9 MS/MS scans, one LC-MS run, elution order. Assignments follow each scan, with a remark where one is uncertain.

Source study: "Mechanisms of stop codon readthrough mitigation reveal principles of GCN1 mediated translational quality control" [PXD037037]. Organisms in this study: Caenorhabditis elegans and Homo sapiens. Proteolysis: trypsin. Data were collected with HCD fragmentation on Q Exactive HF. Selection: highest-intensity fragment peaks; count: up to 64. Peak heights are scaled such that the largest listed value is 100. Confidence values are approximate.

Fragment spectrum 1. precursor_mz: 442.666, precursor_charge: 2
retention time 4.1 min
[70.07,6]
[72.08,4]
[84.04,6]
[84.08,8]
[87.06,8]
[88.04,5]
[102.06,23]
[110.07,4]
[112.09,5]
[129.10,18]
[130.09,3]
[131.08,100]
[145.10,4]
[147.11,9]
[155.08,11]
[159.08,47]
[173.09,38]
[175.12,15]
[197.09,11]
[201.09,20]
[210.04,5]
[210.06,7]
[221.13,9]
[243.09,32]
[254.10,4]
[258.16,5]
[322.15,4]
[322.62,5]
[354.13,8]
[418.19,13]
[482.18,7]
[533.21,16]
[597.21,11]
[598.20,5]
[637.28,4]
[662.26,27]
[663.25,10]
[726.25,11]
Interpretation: no peptide assigned
Observed mass: 883.317 Da

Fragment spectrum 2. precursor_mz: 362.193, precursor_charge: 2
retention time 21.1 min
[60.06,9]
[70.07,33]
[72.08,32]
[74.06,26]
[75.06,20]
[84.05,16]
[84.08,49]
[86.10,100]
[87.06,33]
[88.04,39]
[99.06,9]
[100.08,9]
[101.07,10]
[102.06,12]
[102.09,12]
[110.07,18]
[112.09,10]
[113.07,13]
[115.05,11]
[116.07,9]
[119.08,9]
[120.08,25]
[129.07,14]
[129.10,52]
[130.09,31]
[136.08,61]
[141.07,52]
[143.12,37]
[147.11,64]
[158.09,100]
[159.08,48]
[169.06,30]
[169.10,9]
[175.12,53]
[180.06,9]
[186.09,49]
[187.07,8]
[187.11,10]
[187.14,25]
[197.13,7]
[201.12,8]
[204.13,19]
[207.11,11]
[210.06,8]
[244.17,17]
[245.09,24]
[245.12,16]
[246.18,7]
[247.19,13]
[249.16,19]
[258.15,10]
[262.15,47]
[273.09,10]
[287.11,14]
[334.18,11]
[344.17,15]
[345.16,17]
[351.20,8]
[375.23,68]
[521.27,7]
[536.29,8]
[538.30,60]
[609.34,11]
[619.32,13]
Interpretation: GGAYSLR
Estimated probability: 45%
Also possible: other, probability 55%
Observed mass: 722.371 Da
Peak identities: 86.10: imm(L/I) | 87.06: a2 | 112.09: imm(R-NH3) | 115.05: b2 | 136.08: imm(Y) | 158.09: a3 | 175.12: y1 | 186.09: b3 | 375.23: y3 | 521.27: y4-NH3 | 538.30: y4 | 609.34: y5

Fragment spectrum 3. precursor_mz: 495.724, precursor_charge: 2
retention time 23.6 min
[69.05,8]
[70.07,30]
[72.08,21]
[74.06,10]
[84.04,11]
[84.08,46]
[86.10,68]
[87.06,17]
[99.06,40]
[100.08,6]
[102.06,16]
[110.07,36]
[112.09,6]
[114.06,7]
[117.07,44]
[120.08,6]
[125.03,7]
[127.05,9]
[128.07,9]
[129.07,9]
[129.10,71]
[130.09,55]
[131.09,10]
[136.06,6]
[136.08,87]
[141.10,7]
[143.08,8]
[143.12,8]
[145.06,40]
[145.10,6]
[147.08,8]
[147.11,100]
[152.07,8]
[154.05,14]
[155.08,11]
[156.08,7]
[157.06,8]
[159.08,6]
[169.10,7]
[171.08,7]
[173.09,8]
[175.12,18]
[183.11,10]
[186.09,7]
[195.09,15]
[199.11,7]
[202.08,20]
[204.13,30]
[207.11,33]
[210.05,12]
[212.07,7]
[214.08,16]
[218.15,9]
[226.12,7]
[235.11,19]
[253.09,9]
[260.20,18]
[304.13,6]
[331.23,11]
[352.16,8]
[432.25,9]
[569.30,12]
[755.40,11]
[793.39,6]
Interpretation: unassigned
Observed mass: 989.433 Da

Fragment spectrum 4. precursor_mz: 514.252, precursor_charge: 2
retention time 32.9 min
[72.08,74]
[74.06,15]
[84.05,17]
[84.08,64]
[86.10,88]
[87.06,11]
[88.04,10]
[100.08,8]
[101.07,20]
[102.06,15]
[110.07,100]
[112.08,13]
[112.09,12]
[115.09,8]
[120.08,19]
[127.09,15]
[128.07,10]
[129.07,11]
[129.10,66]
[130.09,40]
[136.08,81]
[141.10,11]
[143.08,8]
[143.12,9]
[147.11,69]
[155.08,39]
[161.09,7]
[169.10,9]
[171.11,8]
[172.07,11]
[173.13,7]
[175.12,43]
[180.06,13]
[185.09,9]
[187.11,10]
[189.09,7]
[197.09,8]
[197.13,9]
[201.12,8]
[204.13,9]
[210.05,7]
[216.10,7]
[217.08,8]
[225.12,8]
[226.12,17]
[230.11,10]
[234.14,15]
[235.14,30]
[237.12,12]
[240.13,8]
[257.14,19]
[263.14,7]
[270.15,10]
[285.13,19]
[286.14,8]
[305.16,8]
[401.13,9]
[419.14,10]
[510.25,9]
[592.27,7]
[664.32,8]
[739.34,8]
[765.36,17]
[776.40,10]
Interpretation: VYSEDSISK
Estimated probability: 25%
Also possible: other, probability 75%
Observed mass: 1026.489 Da
Peak identities: 72.08: imm(V) | 84.05: imm(E-H2O) | 84.08: imm(K-NH3) | 86.10: imm(L/I) | 88.04: imm(D) | 102.06: imm(E) | 129.10: y1-H2O | 130.09: y1-NH3 | 136.08: imm(Y) | 147.11: y1 | 234.14: y2 | 235.14: a2 | 263.14: b2 | 419.14: int SEDS | 765.36: y7

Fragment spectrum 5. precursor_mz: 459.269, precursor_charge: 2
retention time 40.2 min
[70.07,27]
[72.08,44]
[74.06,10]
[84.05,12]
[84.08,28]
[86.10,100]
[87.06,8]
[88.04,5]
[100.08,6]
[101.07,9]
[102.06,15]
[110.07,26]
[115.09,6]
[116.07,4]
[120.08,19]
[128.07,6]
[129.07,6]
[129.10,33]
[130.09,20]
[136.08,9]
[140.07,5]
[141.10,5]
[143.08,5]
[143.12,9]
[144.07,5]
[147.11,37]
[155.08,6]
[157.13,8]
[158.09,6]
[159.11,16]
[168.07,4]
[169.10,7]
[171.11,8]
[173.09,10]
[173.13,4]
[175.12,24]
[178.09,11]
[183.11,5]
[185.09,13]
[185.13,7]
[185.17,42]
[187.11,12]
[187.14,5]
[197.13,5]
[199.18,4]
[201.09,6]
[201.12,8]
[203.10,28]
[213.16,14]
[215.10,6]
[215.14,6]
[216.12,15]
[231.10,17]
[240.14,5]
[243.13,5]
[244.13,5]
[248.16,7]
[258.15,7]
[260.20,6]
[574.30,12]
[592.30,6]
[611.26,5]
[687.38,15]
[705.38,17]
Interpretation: LVIENTTK
Estimated probability: 55%
Also possible: other, probability 45%
Observed mass: 916.523 Da
Peak identities: 72.08: imm(V) | 74.06: imm(T) | 84.05: imm(E-H2O) | 84.08: imm(K-NH3) | 86.10: imm(L/I) | 87.06: imm(N) | 102.06: imm(E) | 129.10: y1-H2O | 130.09: y1-NH3 | 147.11: y1 | 185.17: a2 | 213.16: b2 | 248.16: y2 | 592.30: y5 | 687.38: y6-H2O | 705.38: y6

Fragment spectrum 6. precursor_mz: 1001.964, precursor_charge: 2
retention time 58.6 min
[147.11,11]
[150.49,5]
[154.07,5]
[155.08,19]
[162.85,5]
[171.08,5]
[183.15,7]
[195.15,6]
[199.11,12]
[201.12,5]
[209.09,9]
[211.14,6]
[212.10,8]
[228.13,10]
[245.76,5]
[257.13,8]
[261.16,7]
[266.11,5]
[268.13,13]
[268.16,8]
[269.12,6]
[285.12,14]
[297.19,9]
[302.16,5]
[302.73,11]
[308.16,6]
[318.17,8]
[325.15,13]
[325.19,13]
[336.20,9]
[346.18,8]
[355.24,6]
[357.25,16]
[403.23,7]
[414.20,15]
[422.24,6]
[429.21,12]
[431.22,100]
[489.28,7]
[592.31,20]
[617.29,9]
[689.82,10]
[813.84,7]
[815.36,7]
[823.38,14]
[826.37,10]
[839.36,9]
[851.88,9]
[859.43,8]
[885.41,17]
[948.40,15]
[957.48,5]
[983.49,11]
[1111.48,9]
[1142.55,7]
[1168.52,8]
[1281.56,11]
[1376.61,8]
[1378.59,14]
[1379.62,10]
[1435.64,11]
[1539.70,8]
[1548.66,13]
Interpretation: no peptide assigned
Observed mass: 2001.913 Da

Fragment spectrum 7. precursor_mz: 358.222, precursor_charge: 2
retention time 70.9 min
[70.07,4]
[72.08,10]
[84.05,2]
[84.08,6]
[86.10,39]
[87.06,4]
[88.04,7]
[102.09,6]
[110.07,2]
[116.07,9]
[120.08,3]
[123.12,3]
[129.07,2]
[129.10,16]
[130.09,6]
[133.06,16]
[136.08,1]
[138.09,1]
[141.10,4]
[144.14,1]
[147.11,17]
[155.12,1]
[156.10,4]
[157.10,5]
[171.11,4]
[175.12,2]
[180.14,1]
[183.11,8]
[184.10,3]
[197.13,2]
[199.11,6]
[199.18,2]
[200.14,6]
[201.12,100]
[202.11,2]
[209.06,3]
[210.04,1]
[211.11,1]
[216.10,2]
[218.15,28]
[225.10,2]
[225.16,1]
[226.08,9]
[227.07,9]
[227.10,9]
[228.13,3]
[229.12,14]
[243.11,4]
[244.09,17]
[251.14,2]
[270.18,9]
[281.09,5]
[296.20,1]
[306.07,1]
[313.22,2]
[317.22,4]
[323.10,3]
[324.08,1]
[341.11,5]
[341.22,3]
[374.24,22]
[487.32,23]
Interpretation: DLLGVAK
Estimated probability: 85%
Also possible: other, probability 15%
Modified residues: none
Elemental formula: C32H58N8O10
Share of listed intensity explained: 66%
Bonds covered: 5 of 6
Observed mass: 714.429 Da
Peak identities: 72.08: imm(V) | 84.08: imm(K-NH3) | 86.10: imm(L/I) | 88.04: a1 | 129.10: y1-H2O | 130.09: y1-NH3 | 147.11: y1 | 157.10: int GV | 171.11: int LG | 200.14: y2-H2O | 201.12: a2 | 211.11: b2-H2O | 218.15: y2 | 228.13: int GVA | 229.12: b2 | 270.18: int LGV | 317.22: y3 | 341.22: int LGVA | 374.24: y4 | 487.32: y5

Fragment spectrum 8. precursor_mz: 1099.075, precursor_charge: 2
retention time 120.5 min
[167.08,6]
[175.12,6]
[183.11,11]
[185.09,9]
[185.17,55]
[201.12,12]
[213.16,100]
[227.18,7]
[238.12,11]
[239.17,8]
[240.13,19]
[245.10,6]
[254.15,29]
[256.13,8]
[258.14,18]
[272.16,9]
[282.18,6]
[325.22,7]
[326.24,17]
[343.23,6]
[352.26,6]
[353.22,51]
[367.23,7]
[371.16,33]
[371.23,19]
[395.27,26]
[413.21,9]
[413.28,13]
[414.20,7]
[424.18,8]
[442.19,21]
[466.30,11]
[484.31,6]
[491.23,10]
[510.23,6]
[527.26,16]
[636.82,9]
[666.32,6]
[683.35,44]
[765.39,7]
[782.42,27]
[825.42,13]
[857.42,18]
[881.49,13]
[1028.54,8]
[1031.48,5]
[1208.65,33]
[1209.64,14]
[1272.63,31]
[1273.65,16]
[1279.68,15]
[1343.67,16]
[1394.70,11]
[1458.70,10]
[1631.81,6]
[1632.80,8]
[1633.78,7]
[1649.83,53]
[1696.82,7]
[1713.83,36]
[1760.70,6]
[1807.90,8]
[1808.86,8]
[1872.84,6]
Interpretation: no peptide assigned
Observed mass: 2196.135 Da

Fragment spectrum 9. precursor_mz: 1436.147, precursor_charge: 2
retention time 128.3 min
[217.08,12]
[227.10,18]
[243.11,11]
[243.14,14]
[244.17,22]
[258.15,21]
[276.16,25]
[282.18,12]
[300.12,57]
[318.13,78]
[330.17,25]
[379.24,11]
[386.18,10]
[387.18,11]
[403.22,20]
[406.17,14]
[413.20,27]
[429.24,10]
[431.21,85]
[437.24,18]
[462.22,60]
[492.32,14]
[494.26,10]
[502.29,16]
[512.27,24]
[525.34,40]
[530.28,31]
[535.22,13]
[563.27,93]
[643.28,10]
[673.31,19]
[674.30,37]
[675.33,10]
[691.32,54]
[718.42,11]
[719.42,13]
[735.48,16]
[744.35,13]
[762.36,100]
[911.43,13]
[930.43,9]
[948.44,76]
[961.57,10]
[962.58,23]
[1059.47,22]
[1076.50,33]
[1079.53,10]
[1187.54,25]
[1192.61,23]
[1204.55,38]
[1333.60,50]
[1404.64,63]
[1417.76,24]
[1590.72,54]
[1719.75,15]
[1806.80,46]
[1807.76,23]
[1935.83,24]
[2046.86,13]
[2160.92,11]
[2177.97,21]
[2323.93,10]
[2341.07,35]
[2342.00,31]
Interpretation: not identified
Observed mass: 2870.279 Da
Seems to contain ions of: TSELVYNQESEWAEQQWAQTGEEK/2 at m/z 1435.65, with 276.16: y2 | 318.13: b3 | 431.21: b4 | 462.22: y4 | 530.28: b5 | 563.27: y5 | 691.32: y6 | 762.36: y7 | 948.44: y8 | 1076.50: y9 | 1333.60: y11 | 1404.64: y12 | 1590.72: y13 | 1719.75: y14 | 1806.80: y15 | 1935.83: y16